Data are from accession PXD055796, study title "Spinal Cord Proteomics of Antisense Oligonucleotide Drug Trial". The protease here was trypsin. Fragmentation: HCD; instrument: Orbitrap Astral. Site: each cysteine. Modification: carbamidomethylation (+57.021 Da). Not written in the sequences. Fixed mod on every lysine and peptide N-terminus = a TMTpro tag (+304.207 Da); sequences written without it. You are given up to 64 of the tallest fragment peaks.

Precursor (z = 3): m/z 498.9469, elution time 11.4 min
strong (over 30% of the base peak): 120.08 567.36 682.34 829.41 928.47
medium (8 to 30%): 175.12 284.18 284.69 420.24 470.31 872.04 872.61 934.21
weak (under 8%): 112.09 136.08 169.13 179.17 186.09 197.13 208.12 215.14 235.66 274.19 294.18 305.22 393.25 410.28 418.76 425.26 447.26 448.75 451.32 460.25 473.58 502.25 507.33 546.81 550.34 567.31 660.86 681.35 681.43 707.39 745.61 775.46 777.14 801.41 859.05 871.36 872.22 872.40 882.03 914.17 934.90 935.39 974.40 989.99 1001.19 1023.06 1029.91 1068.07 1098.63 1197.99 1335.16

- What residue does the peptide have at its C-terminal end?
  Arginine (R)

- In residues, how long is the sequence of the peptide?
  10 residues long.

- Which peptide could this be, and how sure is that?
  DFDFVPPVVR
Assignment confidence: 99%
Other contenders: none in contention

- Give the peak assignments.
  567.36 y5
682.34 b3
120.08 imm. F
829.41 b4
928.47 b5
470.31 y4
420.24 b1
175.12 y1
284.18 y5^2
567.31 b2
801.41 a4
274.19 y2
197.13 int. VP
393.25 int. VPPV
550.34 y5-NH3
294.18 int. VPP
169.13 int. VP-CO
112.09 imm. R-NH3
235.66 y4^2

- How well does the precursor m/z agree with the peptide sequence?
  That is an error of -1.0 ppm, since the calculated m/z is 498.9474.